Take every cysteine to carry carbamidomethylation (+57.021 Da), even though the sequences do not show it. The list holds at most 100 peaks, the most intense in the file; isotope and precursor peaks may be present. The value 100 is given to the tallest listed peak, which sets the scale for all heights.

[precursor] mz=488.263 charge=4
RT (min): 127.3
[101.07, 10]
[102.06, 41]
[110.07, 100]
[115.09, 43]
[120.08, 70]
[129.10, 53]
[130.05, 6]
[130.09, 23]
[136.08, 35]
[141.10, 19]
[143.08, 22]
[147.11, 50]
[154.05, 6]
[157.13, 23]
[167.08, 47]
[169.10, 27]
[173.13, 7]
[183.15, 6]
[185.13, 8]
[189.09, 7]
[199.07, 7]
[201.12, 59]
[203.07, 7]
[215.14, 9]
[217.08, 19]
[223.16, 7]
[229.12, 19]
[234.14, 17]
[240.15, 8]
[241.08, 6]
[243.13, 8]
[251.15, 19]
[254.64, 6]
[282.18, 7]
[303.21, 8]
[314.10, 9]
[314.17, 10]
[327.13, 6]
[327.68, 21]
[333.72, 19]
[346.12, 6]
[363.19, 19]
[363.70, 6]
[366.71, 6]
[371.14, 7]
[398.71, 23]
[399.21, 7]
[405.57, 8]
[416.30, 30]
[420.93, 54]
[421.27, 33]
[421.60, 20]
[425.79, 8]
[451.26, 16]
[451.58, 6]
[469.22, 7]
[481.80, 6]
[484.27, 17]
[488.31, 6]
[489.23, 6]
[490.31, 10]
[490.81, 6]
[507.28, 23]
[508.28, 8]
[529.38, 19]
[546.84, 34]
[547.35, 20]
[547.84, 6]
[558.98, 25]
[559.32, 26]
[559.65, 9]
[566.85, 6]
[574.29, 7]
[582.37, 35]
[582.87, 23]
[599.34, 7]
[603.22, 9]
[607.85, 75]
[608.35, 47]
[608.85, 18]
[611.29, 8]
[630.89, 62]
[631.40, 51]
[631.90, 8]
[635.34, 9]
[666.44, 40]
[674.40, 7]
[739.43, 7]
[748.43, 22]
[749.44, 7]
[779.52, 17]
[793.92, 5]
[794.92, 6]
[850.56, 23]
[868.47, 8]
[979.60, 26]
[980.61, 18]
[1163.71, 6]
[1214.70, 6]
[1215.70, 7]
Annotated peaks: [(147.11, "y1 +K"), (303.21, "y2 +R"), (416.30, "y3 +L"), (529.38, "y4 +L"), (666.44, "y5 +H"), (333.72, "y5^2"), (779.52, "y6 +I"), (850.56, "y7 +A"), (425.79, "y7^2"), (979.60, "y8 +E"), (490.31, "y8^2"), (546.84, "y9^2 +I"), (1163.71, "y10 +A"), (582.37, "y10^2"), (630.89, "y11^2 +P"), (420.93, "y11^3"), (674.40, "y12^2 +S"), (143.08, "b2 +AA"), (603.22, "b6"), (129.10, "y1-18"), (130.09, "y1-17"), (481.80, "y8-17^2"), (794.92, "y14-17^2"), (327.13, "b4-18"), (115.09, "a2"), (282.18, "internal PAI"), (314.17, "internal AIE"), (346.12, "internal SEE"), (102.06, "Imm-E"), (110.07, "Imm-H"), (421.27, "y11^3 13C"), (421.60, "y11^3 13C2"), (490.81, "y8^2 13C"), (547.35, "y9^2 13C"), (631.40, "y11^2 13C"), (631.90, "y11^2 13C2"), (980.61, "y8 13C")]
Candidate: AADSEESPAIEAIHLLRK
Match confidence: confident
Could also be: none
Formula: C84H140N24O29
From protein: Delta-aminolevulinic acid dehydratase (ALAD, P13716)
Residues: 93-110

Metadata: The sample was prepared from Homo sapiens. Experimental condition: method: Q Exactive, LC-MS/MS. Fragment ions were generated by HCD.